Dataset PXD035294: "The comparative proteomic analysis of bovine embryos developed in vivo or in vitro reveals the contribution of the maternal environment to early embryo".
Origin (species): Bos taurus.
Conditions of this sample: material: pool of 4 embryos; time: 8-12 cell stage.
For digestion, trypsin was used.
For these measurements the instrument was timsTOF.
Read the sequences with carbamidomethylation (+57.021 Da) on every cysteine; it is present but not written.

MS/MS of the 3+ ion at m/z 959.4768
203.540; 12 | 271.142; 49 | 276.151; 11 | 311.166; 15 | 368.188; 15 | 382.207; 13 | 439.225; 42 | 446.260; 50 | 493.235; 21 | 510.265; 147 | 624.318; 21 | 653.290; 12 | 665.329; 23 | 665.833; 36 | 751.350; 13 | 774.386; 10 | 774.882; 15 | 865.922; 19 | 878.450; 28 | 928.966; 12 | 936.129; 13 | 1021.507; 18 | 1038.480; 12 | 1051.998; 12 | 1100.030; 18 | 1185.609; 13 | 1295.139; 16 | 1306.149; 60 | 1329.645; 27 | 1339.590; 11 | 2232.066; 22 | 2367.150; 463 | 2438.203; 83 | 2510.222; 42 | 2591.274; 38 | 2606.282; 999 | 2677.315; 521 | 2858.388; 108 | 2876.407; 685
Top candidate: AQAPAAPADEVKPAETPAANSDQTVAVKE (90%)
Modifications: none | Chemical formula: C122H198N34O46 | Error: -4.0 ppm | Intensity explained: 88% | Source protein: Brain acid soluble protein 1 (BASP1, P80724) | Species: Bos taurus | Neutral mass: 2875.409 Da
Peak annotations:
y2+	276.151
y4+	446.260
y13+	1329.645
y13++	665.329
y21++	1100.030
y23+	2367.150
y24+	2438.203
y26+	2606.282
y27+	2677.315
b3+	271.142
b4+	368.188
b5+	439.225
b6+	510.265
b11+	1021.507
b16++	774.386
b22++	1051.998
y26-NH3++	1295.139
b6-NH3+	493.235
prec+	2876.407
y13++ isotope	665.833
b16++ isotope	774.882